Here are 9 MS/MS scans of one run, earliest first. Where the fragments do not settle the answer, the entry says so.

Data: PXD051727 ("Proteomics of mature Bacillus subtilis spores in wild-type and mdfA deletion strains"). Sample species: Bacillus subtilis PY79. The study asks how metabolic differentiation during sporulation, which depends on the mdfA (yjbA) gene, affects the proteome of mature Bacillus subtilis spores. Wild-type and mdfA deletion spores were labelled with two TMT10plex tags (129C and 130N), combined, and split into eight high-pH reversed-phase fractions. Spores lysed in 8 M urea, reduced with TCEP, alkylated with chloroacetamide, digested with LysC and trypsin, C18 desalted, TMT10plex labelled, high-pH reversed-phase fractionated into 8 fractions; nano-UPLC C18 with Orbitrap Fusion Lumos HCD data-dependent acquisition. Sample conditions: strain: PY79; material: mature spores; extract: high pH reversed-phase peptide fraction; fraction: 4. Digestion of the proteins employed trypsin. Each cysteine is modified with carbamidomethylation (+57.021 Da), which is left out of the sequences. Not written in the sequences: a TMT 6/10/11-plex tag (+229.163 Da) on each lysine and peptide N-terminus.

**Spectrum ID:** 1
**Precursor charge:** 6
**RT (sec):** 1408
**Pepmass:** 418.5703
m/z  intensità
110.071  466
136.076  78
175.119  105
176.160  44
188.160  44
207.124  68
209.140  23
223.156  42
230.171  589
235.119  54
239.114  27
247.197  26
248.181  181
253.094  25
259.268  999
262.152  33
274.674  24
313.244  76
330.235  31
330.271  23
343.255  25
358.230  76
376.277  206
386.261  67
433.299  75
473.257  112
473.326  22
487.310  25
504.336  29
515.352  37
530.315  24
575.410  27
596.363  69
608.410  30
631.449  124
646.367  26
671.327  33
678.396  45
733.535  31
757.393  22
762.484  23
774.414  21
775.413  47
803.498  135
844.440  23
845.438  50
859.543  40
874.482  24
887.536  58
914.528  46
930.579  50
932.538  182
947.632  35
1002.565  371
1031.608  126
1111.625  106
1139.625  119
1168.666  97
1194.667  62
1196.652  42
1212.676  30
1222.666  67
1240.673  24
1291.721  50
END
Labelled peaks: 110.071 is imm. H; 175.119 is y1; 230.171 is cleaved tag; 330.235 is a1; 358.230 is b1; 473.257 is b2; 515.352 is y2-NH3; 530.315 is int DGK; 631.449 is y3; 803.498 is y5; 859.543 is a4; 887.536 is b4; 914.528 is y6-H2O; 932.538 is y6; 1002.565 is b5; 1031.608 is y7; 1111.625 is a6; 1139.625 is b6; 1168.666 is y8; 1212.676 is a7; 1222.666 is b7-H2O; 1240.673 is b7
Call: QDGKDHTPHVEGDVKR as its M+1 isotope
Confidence: 99%
Close rivals: none
Modified residues: only the fixed ones | Protein's organism: Bacillus subtilis | Order not fixed by the main ion series: G3-K4, G12-D13, V14-K15

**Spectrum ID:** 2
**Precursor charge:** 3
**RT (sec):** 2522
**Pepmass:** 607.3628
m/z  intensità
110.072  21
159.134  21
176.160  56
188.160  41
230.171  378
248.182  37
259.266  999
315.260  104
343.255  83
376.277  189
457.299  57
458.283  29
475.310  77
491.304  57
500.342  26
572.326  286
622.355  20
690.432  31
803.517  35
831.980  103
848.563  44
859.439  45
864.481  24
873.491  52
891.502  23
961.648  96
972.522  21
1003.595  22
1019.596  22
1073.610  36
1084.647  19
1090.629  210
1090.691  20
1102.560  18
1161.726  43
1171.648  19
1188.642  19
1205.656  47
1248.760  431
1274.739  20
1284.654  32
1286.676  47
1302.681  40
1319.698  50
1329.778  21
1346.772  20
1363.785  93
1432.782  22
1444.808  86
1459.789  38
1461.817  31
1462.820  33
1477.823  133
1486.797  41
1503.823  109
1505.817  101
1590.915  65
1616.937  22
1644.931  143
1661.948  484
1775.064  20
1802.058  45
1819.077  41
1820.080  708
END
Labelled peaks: 230.171 is cleaved tag; 315.260 is a1; 343.255 is b1; 376.277 is y1; 457.299 is b2; 491.304 is y2; 572.326 is b3; 848.563 is y3; 859.439 is b6; 961.648 is y4; 972.522 is b7; 1090.691 is y5; 1161.726 is y6; 1248.760 is y7; 1329.778 is b8; 1346.772 is y8-NH3; 1363.785 is y8; 1444.808 is b9; 1477.823 is y9; 1820.080 is p
Call: INN[Deamidated]SAELKDK
Confidence: 95%
Close rivals: IN[Deamidated]NSAELKDK, 5%
The doubt is over which residue is modified.
Modified residues: deamidation on N3 | Protein's organism: Bacillus subtilis | Order not fixed by the main ion series: none

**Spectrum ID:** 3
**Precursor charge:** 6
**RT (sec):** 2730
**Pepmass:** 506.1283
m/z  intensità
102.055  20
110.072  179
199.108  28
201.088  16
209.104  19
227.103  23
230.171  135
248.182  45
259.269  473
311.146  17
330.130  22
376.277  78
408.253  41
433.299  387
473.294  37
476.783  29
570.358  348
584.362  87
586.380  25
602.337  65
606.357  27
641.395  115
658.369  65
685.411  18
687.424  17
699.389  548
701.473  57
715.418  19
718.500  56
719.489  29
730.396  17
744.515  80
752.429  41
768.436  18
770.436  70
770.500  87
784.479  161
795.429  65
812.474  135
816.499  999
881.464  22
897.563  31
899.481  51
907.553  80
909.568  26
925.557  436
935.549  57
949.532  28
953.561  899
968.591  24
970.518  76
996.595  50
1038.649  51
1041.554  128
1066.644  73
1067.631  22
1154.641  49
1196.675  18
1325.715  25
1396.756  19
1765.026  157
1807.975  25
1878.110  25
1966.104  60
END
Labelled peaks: 102.055 is imm. E; 110.072 is imm. H; 199.108 is int PE-CO; 201.088 is int AE; 209.104 is int AH; 227.103 is int PE; 230.171 is cleaved tag; 330.130 is int AEE; 376.277 is y1; 433.299 is y2; 473.294 is int KD; 570.358 is y3; 584.362 is int PEK; 586.380 is int KDI; 602.337 is int EKD; 641.395 is y4; 699.389 is int PEKD; 701.473 is b2; 715.418 is int EKDI; 752.429 is y5-H2O; 770.436 is y5; 812.474 is int PEKDI; 816.499 is b3; 881.464 is y6-H2O; 899.481 is y6; 925.557 is int PEKDII; 935.549 is b4-H2O; 953.561 is b4; 970.518 is y7; 1038.649 is a5; 1041.554 is y8; 1066.644 is b5; 1154.641 is y9; 1765.026 is b9; 1878.110 is b10; 1966.104 is y14
Call: KNN[Deamidated]HIPEKDIIAAEEAHGK
Confidence: 90%
Close rivals: KN[Deamidated]NHIPEKDIIAAEEAHGK, 5%
The doubt is over which residue is modified.
Modified residues: deamidation on N3 | Protein's organism: Bacillus subtilis | Order not fixed by the main ion series: K1-N2, P6-D9

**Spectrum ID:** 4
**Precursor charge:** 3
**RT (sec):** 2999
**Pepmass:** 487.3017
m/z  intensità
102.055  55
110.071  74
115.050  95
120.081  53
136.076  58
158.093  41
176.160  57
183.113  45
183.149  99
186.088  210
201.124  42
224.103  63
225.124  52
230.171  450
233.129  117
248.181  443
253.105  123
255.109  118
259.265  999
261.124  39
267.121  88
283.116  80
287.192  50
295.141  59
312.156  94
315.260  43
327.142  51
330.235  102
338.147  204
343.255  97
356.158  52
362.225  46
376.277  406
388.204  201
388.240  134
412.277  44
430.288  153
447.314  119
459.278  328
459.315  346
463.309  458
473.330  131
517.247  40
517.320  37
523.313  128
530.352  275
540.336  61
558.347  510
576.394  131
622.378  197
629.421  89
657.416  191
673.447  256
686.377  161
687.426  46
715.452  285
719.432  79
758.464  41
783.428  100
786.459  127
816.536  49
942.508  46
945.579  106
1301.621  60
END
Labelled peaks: 102.055 is imm. E; 230.171 is cleaved tag; 315.260 is a1; 343.255 is b1; 376.277 is y1; 412.277 is b2-H2O; 430.288 is b2; 463.309 is y2; 530.352 is a3; 540.336 is b3-H2O; 558.347 is b3; 576.394 is y3; 629.421 is a4; 657.416 is b4; 673.447 is y4; 758.464 is a5; 786.459 is b5
Call: LSQVEPISK as its M+1 isotope
Confidence: 99%
Close rivals: none
Modified residues: only the fixed ones | Protein's organism: Bacillus subtilis | Order not fixed by the main ion series: none

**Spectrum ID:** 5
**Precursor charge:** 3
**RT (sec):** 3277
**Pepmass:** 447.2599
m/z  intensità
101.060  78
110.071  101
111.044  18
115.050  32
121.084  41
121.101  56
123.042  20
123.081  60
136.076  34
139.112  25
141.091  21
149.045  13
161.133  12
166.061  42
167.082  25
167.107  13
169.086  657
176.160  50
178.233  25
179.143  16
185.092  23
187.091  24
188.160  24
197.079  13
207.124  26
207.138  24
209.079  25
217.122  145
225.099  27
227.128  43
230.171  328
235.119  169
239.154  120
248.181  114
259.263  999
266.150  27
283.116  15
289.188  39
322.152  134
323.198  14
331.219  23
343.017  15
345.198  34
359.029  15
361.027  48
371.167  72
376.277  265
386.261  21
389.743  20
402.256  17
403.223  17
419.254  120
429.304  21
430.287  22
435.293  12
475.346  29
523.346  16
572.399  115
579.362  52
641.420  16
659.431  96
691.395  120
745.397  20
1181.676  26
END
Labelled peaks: 230.171 is cleaved tag; 331.219 is b1; 376.277 is y1; 402.256 is b2; 523.346 is y2; 691.395 is y4-H2O; 745.397 is b5
Call: TALDDAFK as its M+1 isotope
Confidence: 70%
Close rivals: none

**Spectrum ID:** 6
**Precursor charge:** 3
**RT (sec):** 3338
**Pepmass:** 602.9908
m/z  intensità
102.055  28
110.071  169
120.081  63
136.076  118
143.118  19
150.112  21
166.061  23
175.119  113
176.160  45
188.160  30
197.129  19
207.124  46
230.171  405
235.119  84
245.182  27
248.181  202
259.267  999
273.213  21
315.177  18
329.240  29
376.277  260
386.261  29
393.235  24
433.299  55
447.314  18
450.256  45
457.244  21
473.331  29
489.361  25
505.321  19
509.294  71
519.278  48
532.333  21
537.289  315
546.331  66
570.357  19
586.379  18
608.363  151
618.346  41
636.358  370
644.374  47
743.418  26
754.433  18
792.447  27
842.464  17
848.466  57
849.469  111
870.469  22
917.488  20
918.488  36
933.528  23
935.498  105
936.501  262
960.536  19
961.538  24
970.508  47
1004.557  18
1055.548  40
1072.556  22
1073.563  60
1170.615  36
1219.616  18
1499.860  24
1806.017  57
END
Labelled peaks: 102.055 is imm. E; 110.071 is imm. H; 120.081 is imm. F; 136.076 is imm. Y; 175.119 is y1; 230.171 is cleaved tag; 393.235 is b1; 450.256 is b2; 457.244 is y4-NH3; 509.294 is a3; 519.278 is b3-H2O; 537.289 is b3; 608.363 is a4; 618.346 is b4-H2O; 636.358 is b4; 644.374 is y6; 848.466 is y8; 849.469 is y8 13C; 870.469 is b6; 917.488 is y9-H2O; 918.488 is y9-H2O 13C; 935.498 is y9; 936.501 is y9 13C; 1072.556 is y10; 1073.563 is y10 13C
Call: YGSVPHSGFGLGLER as its M+2 isotope
Confidence: 99%
Close rivals: none
Modified residues: only the fixed ones | Protein's organism: Bacillus subtilis | Order not fixed by the main ion series: G8-F9, G10-E14

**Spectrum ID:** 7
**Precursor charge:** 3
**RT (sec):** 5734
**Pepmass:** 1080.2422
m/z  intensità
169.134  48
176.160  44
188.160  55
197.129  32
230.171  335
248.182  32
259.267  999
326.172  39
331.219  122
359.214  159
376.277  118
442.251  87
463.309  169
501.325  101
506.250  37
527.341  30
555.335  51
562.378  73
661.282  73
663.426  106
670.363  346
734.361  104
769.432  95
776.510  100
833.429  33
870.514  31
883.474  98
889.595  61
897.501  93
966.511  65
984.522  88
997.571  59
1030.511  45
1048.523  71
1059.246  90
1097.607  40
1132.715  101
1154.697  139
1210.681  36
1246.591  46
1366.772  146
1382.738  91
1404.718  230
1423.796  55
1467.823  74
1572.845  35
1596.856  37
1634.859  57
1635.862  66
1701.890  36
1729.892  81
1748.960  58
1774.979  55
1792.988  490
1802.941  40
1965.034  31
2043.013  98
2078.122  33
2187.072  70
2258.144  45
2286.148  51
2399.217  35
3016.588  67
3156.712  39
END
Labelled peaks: 230.171 is cleaved tag; 326.172 is int PVE; 331.219 is a1; 359.214 is b1; 376.277 is y1; 442.251 is b2-CH4SO; 463.309 is y2; 506.250 is b2; 555.335 is b3-CH4SO; 562.378 is y3; 661.282 is int PVETPD[Cation:Na]; 663.426 is y4; 670.363 is b4-CH4SO; 734.361 is b4; 769.432 is b5-CH4SO; 776.510 is y5; 833.429 is b5; 883.474 is b6-CH4SO; 889.595 is y6; 984.522 is b7-CH4SO; 1030.511 is b7-H2O; 1048.523 is b7; 1097.607 is b8-CH4SO; 1132.715 is y9; 1366.772 is y11; 1382.738 is b11-CH4SO; 1467.823 is y12; 1596.856 is y13; 1774.979 is y15-H2O; 1792.988 is y15; 1965.034 is y17; 2043.013 is b17-CH4SO; 2078.122 is y18; 2187.072 is b19-CH4SO; 2286.148 is b20-CH4SO; 2399.217 is b21-CH4SO
Call: EM[Oxidation]IDVNTIIGDPVETPDGSVILTVSK with a sodium ion in place of a proton (+21.982 Da); the site is not settled
Confidence: 90%
Close rivals: none
Protein's organism: Bacillus subtilis

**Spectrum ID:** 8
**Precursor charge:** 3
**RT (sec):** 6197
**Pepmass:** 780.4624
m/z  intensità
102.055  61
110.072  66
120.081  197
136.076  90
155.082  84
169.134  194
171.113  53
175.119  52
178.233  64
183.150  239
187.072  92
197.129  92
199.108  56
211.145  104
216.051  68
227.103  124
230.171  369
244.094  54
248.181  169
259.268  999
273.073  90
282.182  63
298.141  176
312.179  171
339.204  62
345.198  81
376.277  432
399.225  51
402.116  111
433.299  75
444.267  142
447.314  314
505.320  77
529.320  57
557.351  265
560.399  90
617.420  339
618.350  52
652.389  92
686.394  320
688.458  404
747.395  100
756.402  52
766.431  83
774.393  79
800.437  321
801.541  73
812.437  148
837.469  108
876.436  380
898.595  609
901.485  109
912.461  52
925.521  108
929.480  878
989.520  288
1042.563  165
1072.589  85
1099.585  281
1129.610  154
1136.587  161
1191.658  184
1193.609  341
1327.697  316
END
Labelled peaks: 102.055 is imm. E; 171.113 is int LG; 183.150 is int IP-CO; 211.145 is int IP; 230.171 is cleaved tag; 244.094 is int EN; 282.182 is int PIA; 339.204 is int PIAG; 345.198 is b1; 376.277 is y1; 399.225 is int LGLD; 444.267 is b2; 447.314 is y2; 557.351 is b3; 560.399 is y3; 617.420 is y4; 686.394 is b4; 688.458 is y5; 800.437 is b5; 801.541 is y6; 898.595 is y7; 901.485 is a6; 912.461 is b6-NH3; 929.480 is b6; 1042.563 is b7; 1099.585 is b8; 1327.697 is b10
Call: DVIENELGLDIPIAGLAK as its M+1 isotope
Confidence: 99%
Close rivals: none
Modified residues: only the fixed ones | Protein's organism: Bacillus subtilis | Order not fixed by the main ion series: L9-D10

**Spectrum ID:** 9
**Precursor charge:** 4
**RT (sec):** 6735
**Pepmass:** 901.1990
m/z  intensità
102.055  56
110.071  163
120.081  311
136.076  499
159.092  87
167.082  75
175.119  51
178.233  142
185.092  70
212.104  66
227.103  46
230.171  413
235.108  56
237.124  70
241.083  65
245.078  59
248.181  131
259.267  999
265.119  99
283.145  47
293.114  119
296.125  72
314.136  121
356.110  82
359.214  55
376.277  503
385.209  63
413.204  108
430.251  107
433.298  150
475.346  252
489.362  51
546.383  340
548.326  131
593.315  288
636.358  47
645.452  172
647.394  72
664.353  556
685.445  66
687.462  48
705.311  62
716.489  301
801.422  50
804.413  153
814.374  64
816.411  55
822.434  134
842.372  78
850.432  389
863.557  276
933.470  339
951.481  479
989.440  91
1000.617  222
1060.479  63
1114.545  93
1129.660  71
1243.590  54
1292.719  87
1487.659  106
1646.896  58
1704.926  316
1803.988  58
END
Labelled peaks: 102.055 is imm. E; 110.071 is imm. H; 120.081 is imm. F; 136.076 is imm. Y; 159.092 is imm. W; 167.082 is int PS-H2O; 185.092 is int PS; 230.171 is cleaved tag; 235.108 is int AY; 237.124 is int TY-CO; 245.078 is int ED; 265.119 is int TY; 293.114 is int YE; 296.125 is int PSE-H2O; 314.136 is int PSE; 359.214 is b1; 376.277 is y1; 413.204 is int VPSE; 430.251 is b2; 475.346 is y2; 546.383 is y3; 593.315 is b3; 636.358 is a4; 645.452 is y4; 664.353 is b4; 705.311 is int PSEVYE; 716.489 is y5; 822.434 is a5; 850.432 is b5; 863.557 is y6; 933.470 is b6-H2O; 951.481 is b6; 1000.617 is y7; 1114.545 is b7; 1129.660 is y8; 1243.590 is b8; 1292.719 is y9; 1487.659 is b10; 1704.926 is y13; 1803.988 is y14
Call: EAYAWTYEEDFYVPSEVYEHFAVAVK as its M+1 isotope
Confidence: 99%
Close rivals: none
Modified residues: only the fixed ones | Protein's organism: Bacillus subtilis | Order not fixed by the main ion series: E9-D10, F11-Y12, P14-V17